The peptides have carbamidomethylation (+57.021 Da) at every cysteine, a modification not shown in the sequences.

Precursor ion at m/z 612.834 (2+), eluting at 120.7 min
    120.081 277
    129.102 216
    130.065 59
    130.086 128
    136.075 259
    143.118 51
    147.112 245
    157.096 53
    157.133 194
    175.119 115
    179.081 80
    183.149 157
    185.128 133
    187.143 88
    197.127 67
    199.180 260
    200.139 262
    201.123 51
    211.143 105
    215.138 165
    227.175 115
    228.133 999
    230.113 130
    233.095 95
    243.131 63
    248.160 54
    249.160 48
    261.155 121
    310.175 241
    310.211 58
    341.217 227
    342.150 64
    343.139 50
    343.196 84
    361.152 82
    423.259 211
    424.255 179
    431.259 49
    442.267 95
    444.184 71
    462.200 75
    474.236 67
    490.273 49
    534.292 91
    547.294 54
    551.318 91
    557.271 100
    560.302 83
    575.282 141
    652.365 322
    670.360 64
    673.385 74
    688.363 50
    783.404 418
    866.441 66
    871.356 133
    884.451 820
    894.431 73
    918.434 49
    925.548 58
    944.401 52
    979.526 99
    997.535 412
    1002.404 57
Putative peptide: [Carbamyl]-AILTMTQLYK (very strong)
Bond coverage: 8 of 9; Protein: Symplekin (SYMPK, Q92797); Residues: 129-138
Assigned peaks:
ion	m/z
y1	147.11
y2	310.18
y3	423.26
y4	551.32
y5	652.37
y6	783.40
y7	884.45
y8	997.54
b2	228.13
b3	341.22
b4	442.27
y1-18	129.10
y1-17	130.09
y4-17	534.29
y7-18	866.44
y8-18	979.53
b4-18	424.26
a2	200.14
internal LT-28	187.14
internal LT-18	197.13
internal IL-28	199.18
internal LT	215.14
internal IL	227.18
internal TQ	230.11
internal TM	233.10
internal TQL	343.20
internal MTQ	361.15
internal TMTQ	462.20
internal MTQL	474.24
Y immonium	136.08

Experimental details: Derived from Homo sapiens. Proteolytic enzyme: trypsin. Precursors were fragmented using HCD.